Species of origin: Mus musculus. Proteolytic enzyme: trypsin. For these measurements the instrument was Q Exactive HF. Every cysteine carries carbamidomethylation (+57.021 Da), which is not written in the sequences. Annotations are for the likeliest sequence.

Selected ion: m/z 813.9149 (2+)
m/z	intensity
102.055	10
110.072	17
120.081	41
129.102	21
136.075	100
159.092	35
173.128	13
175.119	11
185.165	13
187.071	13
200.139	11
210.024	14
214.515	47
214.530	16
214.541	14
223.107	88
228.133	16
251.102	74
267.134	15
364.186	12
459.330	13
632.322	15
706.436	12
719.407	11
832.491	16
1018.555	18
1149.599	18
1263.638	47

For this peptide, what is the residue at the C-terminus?
Lysine, K.

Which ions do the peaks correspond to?
  136.075 immonium Y
  223.107 a(2)
  251.102 b(2)
  1263.638 y(11)
  129.102 y(1)-H2O
  1018.555 y(9)
  1149.599 y(10)
  832.491 y(7)
  228.133 internal LN
  632.322 y(11)^2+
  459.330 y(4)
  187.071 internal DA
  364.186 b(3)
  719.407 y(6)
  200.139 internal LN-CO
  102.055 immonium E

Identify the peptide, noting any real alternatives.
- SYLNMDAIMEAIKK (prob. 0.99)

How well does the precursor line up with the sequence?
By calculation the m/z is 813.9151, which means an error of -0.3 ppm.